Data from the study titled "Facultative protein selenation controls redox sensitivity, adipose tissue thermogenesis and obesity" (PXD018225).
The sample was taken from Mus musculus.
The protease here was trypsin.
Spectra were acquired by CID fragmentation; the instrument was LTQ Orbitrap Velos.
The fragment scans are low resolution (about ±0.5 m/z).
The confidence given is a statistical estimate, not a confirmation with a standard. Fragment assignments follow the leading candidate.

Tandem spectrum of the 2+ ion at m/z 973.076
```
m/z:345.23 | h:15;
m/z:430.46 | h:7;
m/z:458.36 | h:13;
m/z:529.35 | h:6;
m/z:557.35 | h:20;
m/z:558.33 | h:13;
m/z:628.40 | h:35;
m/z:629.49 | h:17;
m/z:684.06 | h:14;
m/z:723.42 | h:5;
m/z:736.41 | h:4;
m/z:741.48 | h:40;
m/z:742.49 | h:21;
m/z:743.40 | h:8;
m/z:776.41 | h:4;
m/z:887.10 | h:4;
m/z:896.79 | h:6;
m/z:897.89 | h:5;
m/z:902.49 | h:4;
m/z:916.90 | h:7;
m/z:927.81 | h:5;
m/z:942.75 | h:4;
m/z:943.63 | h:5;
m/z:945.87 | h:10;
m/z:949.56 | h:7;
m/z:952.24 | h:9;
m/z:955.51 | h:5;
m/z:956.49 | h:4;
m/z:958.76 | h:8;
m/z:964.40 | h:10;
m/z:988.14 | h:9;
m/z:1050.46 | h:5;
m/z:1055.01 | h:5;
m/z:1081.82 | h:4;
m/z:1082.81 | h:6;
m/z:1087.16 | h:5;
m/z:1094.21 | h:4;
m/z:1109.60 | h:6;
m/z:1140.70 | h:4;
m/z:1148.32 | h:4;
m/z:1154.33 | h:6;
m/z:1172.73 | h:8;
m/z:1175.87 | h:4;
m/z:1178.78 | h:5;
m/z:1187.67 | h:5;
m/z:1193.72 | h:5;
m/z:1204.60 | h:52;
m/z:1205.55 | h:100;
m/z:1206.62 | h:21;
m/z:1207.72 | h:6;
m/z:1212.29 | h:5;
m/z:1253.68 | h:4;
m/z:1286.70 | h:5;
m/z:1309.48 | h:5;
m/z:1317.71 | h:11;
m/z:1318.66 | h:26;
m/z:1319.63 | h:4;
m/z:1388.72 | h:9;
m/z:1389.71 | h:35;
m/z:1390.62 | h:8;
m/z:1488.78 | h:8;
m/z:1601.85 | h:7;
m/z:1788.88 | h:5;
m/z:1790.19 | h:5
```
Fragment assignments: 345.23 is b1, 458.36 is b2, 529.35 is a3, 557.35 is b3, 628.40 is b4, 629.49 is b4 isotope, 741.48 is b5, 742.49 is b5 isotope, 949.56 is y8, 964.40 is prec-H2O 2+, 1109.60 is b9, 1187.67 is y11-NH3, 1204.60 is y11, 1317.71 is y12, 1388.72 is y13
Match: [TMT6plex]-DLVALPASLISQIGYR (almost certain)
Modified residues: a TMT 6/10/11-plex tag on the N-terminus; Formula: C86[13C]4H150N21[15N]O25; Calculated monoisotopic mass: 1944.1247 Da; Bonds covered: 7 of 15; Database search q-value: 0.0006; Organism: Mus musculus